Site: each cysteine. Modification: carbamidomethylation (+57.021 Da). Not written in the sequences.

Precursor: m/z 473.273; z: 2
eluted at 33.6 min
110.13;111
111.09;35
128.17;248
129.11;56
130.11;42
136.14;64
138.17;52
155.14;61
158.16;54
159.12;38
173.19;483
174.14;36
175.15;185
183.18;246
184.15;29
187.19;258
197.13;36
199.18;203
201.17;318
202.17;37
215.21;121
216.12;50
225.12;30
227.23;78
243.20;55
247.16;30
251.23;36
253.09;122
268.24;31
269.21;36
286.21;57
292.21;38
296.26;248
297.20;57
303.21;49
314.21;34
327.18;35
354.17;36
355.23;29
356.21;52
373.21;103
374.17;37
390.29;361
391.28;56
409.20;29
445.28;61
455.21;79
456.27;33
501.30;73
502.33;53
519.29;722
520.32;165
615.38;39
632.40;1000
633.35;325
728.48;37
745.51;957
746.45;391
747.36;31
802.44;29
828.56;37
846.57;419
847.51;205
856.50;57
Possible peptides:
1) VTLLESQR - 0.99
PTMs: none; Calculated mass: 944.5291 Da; Matched intensity: 71%; Backbone bonds with an ion: 7 of 7; Source protein: Uncharacterized protein (Tb08.5H5.480, Q57UJ2); Protein positions: 740-747; Taxon: Trypanosoma brucei; Measured neutral mass: 944.531 Da; Order taken from the database: none
Marked peaks: y1-NH3 at 158.16, a2 at 173.19, y1 at 175.15, b2-H2O at 183.18, b2 at 201.17, b3-H2O at 296.26, y2 at 303.21, b3 at 314.21, y3-NH3 or y6²⁺ at 373.21, y3 at 390.29, y3 13C at 391.28, y4-H2O at 501.30, y4 at 519.29, y4 13C at 520.32, y5 at 632.40, y5 13C at 633.35, y6-NH3 at 728.48, y6 at 745.51, y6 13C at 746.45, y7-H2O at 828.56, y7 at 846.57, y7 13C at 847.51

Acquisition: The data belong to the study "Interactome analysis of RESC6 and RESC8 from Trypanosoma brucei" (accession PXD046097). The sample was prepared from Trypanosoma brucei. Sample details: strain: procyclic form 29-13; material: mitochondrial extract; extract: streptavidin pulldown of biotinylated proteins; genotype: RESC6-TurboID, RESC14 RNAi. Digestion was done with trypsin. Instrument and fragmentation method: Orbitrap Fusion Lumos, HCD. Low-resolution MS/MS; allow 0.5 m/z on fragment masses.